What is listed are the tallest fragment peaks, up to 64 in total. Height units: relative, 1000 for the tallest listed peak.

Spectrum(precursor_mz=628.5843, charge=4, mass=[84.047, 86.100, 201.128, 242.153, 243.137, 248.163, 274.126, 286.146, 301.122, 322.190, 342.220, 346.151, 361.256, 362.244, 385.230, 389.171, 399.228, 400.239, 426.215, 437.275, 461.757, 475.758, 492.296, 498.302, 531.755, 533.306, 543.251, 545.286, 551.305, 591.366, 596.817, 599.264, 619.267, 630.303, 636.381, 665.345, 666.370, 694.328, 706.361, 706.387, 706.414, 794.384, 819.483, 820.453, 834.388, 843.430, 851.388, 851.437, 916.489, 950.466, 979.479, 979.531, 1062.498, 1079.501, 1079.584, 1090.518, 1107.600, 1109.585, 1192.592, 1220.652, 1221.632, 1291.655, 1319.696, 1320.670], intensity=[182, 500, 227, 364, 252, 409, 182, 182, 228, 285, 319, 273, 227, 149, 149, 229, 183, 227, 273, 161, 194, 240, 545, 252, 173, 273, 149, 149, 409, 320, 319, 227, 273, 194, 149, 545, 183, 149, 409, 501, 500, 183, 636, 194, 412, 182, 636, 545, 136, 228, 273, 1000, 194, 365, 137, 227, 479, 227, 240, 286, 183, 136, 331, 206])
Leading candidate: LHAGATNEGVEIVLQC(cam)LDVMLTK (confidence 99%)
Formula: C108H183N29O35S2 | Explained intensity: 30% | Protein: Nucleolar complex protein 3 homolog (NOC3L, Q8WTT2) | Residues: 591-613 | Protein's organism: Homo sapiens | Observed mass: 2510.308 Da | Residues whose order the peaks leave open: L1-A3, G4-N7, L14-Q15, C16-L17, D18-L21, T22-K23
Labelled peaks: 248.163 [y2], 322.190 [b3], 531.755 [b11-NH3++], 545.286 [y9-H2O++], 665.345 [b7], 706.387 [y6], 794.384 [b8], 834.388 [b9-NH3], 851.388 [b9], 950.466 [b10], 979.479 [y8], 1062.498 [b11-NH3], 1079.501 [b11], 1090.518 [y9-NH3], 1192.592 [b12], 1220.652 [y10], 1291.655 [b13], 1319.696 [y11]

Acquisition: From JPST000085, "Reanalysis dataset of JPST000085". Sample organism: Homo sapiens. Conditions of this sample: strain: 585A1 induced pluripotent stem cell line; material: cells. The digesting enzyme was trypsin. Instrument of acquisition: TripleTOF 5600.